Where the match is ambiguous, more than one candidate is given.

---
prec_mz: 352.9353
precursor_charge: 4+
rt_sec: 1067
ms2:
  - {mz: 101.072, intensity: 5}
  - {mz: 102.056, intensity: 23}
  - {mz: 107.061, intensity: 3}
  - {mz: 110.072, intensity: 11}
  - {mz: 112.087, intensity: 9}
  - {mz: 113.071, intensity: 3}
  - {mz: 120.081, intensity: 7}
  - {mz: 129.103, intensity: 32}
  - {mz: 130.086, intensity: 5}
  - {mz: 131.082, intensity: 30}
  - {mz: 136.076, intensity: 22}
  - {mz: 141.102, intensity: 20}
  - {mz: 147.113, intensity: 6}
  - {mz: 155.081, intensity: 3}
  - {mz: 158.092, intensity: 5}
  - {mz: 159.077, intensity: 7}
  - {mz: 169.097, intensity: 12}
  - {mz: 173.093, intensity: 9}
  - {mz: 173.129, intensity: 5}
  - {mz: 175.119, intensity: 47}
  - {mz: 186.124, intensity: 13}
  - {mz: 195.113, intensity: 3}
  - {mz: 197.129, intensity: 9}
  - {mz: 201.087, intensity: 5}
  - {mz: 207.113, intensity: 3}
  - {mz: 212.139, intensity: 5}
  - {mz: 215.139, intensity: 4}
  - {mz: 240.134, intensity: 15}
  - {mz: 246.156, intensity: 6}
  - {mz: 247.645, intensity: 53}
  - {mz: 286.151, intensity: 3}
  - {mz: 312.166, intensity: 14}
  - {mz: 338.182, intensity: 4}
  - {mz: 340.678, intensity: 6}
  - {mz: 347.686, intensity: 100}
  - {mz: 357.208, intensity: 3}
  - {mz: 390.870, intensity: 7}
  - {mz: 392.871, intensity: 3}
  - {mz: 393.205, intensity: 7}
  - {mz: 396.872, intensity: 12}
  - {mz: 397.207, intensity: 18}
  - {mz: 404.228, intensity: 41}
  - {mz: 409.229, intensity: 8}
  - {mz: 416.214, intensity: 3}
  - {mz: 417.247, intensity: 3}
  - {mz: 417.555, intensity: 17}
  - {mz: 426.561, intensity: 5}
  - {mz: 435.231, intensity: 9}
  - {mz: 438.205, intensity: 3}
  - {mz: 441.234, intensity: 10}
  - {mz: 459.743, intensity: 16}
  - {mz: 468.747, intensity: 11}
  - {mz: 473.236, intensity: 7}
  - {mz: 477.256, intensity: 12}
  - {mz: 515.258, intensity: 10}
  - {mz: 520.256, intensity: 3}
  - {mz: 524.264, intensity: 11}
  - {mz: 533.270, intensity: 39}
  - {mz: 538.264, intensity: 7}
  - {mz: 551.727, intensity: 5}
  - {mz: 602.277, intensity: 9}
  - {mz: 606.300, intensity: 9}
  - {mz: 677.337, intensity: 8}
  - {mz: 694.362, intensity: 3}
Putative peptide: SAK[+57.0215]EEIAEYRR - likely, 65%; else [+57.0215]-SAKEEIAEYRR - unlikely, 20%
Identified fragments, assuming the first:
102.056,imm E
112.087,imm R-NH3
131.082,a2+
136.076,imm Y
158.092,y1-NH3+
159.077,b2+
173.093,int. AE-CO
175.119,y1+
201.087,int. AE
247.645,y3++
312.166,y4++
347.686,y5++
404.228,y6++
417.555,y9+++
441.234,y10+++
459.743,y7-H2O++
468.747,y7++
473.236,b4+
477.256,y3-NH3+
524.264,y8-H2O++
533.270,y8++
602.277,b5+
606.300,y4-NH3+
677.337,y5-NH3+
694.362,y5+

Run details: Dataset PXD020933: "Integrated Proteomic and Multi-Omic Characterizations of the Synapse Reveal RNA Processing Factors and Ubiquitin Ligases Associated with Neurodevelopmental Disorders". Species listed for the study: Homo sapiens and Mus musculus. PSD fractionation (sucrose/Triton/deoxycholate) or antibody immunoprecipitation from cortex lysate; SDS-PAGE, gel slices trypsin-digested, peptides extracted, stage-tip desalting; nanoLC (EASY-nLC1200) on Q Exactive Plus Orbitrap. The sample: strain: hiPSC-derived induced neurons; material: induced neurons; time: 3 weeks; extract: postsynaptic density fraction. The proteins had been digested by trypsin. Fragmentation type: HCD.